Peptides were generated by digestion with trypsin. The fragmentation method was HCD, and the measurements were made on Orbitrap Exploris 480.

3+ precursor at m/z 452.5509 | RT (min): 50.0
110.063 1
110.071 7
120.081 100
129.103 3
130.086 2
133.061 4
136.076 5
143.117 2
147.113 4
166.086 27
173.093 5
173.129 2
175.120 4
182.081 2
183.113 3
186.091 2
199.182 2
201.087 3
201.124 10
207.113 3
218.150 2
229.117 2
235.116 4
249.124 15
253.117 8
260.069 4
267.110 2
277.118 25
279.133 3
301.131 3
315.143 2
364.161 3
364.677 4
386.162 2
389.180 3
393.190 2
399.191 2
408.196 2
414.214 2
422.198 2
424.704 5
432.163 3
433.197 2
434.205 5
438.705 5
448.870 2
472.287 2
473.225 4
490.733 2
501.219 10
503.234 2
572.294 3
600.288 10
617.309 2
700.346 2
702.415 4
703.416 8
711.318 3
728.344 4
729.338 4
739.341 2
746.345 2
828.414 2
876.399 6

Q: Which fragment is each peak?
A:
110.07: immonium H
120.08: immonium F
166.09: y1
201.12: internal EV-CO
229.12: internal EV
249.12: a2
253.12: y2
267.11: internal HE
277.12: b2
364.16: internal PHE
433.20: y7-H2O(2+)
438.71: b7(2+)
490.73: y8(2+)
501.22: internal PHEH
503.23: internal HEHV
600.29: internal PHEHV
617.31: y5
728.34: y6-H2O
739.34: b6
746.35: y6
876.40: b7

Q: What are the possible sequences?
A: FEVPHEHVQSF 0.99

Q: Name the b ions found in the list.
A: b2, b6 and b7.

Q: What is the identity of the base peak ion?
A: The ion at m/z 120.081 is immonium F, corresponding to the immonium ion of phenylalanine.

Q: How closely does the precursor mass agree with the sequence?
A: The error is +0.2 ppm relative to the theoretical m/z of 452.5508.

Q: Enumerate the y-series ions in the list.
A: y1, y2, y5, y6 and y8.